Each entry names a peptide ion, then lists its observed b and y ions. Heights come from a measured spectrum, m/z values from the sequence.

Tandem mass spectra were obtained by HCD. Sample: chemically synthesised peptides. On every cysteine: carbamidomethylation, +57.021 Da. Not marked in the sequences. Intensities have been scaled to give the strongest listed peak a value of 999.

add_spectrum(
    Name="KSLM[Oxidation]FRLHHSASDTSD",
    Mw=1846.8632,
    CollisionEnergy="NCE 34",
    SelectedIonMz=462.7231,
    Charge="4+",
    mass_to_charge=[134.045, 216.134, 221.077, 389.547, 418.557, 442.236, 471.247, 476.254, 509.589, 515.287, 583.816, 627.332, 662.851, 706.367, 763.880, 814.404, 1029.566],
    relInt=[999, 20, 260, 20, 80, 40, 80, 30, 150, 120, 100, 60, 60, 40, 140, 30, 30],
    label=["y1", "b2", "y2", "b9+++", "b10+++", "b11+++", "b12+++", "b4", "b13+++", "b8++", "b9++", "b10++", "b11++", "b12++", "b13++", "b14++", "b8"]
)

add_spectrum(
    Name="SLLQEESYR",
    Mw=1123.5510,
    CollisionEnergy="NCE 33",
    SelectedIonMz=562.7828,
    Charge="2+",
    mass_to_charge=[175.119, 201.123, 314.207, 338.182, 406.183, 425.214, 442.266, 462.725, 554.257, 683.299, 811.358, 924.442],
    relInt=[190, 979, 110, 80, 50, 250, 20, 80, 360, 959, 999, 809],
    label=["y1", "b2", "b3", "y2", "y6++", "y3", "b4", "y7++", "y4", "y5", "y6", "y7"]
)

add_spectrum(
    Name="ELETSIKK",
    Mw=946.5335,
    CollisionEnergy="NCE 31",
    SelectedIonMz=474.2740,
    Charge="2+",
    mass_to_charge=[147.113, 243.134, 275.208, 288.689, 353.211, 388.292, 409.753, 475.324, 576.372, 705.414, 801.435, 818.498],
    relInt=[270, 200, 450, 50, 60, 130, 100, 450, 869, 999, 60, 90],
    label=["y1", "b2", "y2", "y5++", "y6++", "y3", "y7++", "y4", "y5", "y6", "b7", "y7"]
)

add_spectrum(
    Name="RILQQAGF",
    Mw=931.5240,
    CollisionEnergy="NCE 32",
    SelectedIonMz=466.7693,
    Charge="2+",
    mass_to_charge=[166.086, 223.108, 256.171, 270.192, 294.145, 320.200, 355.719, 383.277, 511.335, 639.394, 710.431, 767.452],
    relInt=[999, 629, 210, 110, 50, 90, 50, 380, 649, 719, 390, 460],
    label=["y1", "y2", "b4++", "b2", "y3", "b5++", "b6++", "b3", "b4", "b5", "b6", "b7"]
)

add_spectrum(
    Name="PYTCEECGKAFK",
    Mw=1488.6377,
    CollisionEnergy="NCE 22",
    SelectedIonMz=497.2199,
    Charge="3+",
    mass_to_charge=[147.113, 261.123, 275.671, 294.181, 355.686, 362.171, 365.218, 420.208, 484.729, 522.202, 550.335, 564.744, 598.739, 615.268, 651.244, 672.273, 696.800, 710.365, 780.287, 839.408, 968.451],
    relInt=[110, 300, 20, 40, 140, 70, 50, 110, 30, 50, 90, 150, 60, 999, 70, 60, 500, 70, 50, 20, 20],
    label=["y1", "b2", "y5++", "y2", "y6++", "b3", "y3", "y7++", "y8++", "b4", "y5", "y9++", "b10++", "y10++", "b5", "b11++", "y11++", "y6", "b6", "y7", "y8"]
)

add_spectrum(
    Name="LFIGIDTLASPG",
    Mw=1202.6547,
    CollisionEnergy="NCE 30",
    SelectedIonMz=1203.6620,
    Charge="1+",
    mass_to_charge=[173.092, 260.124, 261.160, 331.161, 374.244, 431.265, 544.349, 659.376, 760.424, 873.508, 944.545, 1031.577],
    relInt=[180, 180, 749, 80, 240, 999, 390, 220, 719, 180, 130, 40],
    label=["y2", "y3", "b2", "y4", "b3", "b4", "b5", "b6", "b7", "b8", "b9", "b10"]
)

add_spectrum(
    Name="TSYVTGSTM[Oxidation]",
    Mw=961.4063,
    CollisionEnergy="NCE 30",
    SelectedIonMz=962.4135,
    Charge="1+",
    mass_to_charge=[166.053, 189.087, 267.101, 352.150, 354.133, 411.154, 451.219, 512.202, 552.266, 609.288, 611.271, 696.320, 774.334],
    relInt=[529, 60, 839, 669, 270, 270, 320, 999, 170, 100, 160, 50, 50],
    label=["y1", "b2", "y2", "b3", "y3", "y4", "b4", "y5", "b5", "b6", "y6", "b7", "y7"]
)

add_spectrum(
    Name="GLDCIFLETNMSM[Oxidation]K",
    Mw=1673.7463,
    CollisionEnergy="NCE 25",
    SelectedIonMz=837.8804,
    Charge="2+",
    mass_to_charge=[147.113, 171.113, 286.140, 294.148, 381.180, 446.170, 512.221, 559.254, 615.299, 626.264, 695.314, 706.323, 727.311, 752.828, 819.407, 856.354, 948.450, 969.438, 1049.497, 1116.506, 1229.590, 1294.581, 1389.621, 1504.648],
    relInt=[50, 40, 80, 60, 190, 220, 70, 260, 40, 110, 60, 210, 360, 30, 160, 569, 70, 529, 30, 999, 170, 40, 30, 20],
    label=["y1", "b2", "b3", "y2", "y3", "b4", "y4", "b5", "y10++", "y5", "y11++", "b6", "y6", "y12++", "b7", "y7", "b8", "y8", "b9", "y9", "y10", "b11", "y11", "y12"]
)

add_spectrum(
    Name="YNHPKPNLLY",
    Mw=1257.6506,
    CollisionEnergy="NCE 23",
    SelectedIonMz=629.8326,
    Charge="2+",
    mass_to_charge=[182.081, 278.114, 295.165, 415.172, 482.754, 491.279, 539.296, 548.301, 619.345, 640.320, 747.440, 844.493, 851.416, 964.500, 981.552, 1077.584],
    relInt=[310, 60, 100, 340, 210, 290, 999, 60, 60, 40, 20, 400, 30, 120, 60, 50],
    label=["y1", "b2", "y2", "b3", "b8++", "y8++", "b9++", "y9++", "y5", "b5", "y6", "y7", "b7", "b8", "y8", "b9"]
)

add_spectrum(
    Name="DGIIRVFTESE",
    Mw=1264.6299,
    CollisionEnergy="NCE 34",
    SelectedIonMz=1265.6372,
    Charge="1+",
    mass_to_charge=[235.092, 286.140, 399.224, 465.183, 555.325, 612.251, 654.393, 801.462, 867.421, 902.509, 980.505, 1031.552, 1118.584, 1150.610],
    relInt=[10, 190, 60, 10, 120, 20, 30, 20, 40, 10, 20, 130, 50, 999],
    label=["y2", "b3", "b4", "y4", "b5", "y5", "b6", "b7", "y7", "b8", "y8", "b9", "b10", "y10"]
)

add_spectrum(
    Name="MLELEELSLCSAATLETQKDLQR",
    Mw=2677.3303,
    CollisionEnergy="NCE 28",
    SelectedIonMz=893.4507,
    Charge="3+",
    mass_to_charge=[175.119, 208.634, 245.132, 374.174, 416.262, 487.258, 531.289, 616.301, 745.344, 810.904, 867.446, 888.490, 910.962, 967.504, 1017.532, 1032.026, 1096.547, 1153.089, 1217.610, 1231.664, 1302.701, 1373.738, 1460.770],
    relInt=[240, 80, 320, 559, 120, 120, 120, 80, 80, 360, 440, 80, 999, 639, 200, 759, 719, 440, 360, 200, 200, 80, 120],
    label=["y1", "y3++", "b2", "b3", "y3", "b4", "y4", "b5", "b6", "y14++", "y15++", "y7", "y16++", "y17++", "y8", "y18++", "y19++", "y20++", "y21++", "y10", "y11", "y12", "y13"]
)

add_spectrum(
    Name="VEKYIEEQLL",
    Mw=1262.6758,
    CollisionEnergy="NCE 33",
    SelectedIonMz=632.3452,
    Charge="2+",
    mass_to_charge=[132.102, 229.118, 245.186, 357.213, 373.245, 446.227, 510.256, 520.277, 633.361, 762.403, 891.446, 1019.504, 1035.572, 1132.589, 1164.615],
    relInt=[609, 519, 849, 230, 70, 230, 110, 649, 539, 470, 450, 999, 160, 100, 70],
    label=["y1", "b2", "y2", "b3", "y3", "b7++", "b8++", "b4", "b5", "b6", "b7", "b8", "y8", "b9", "y9"]
)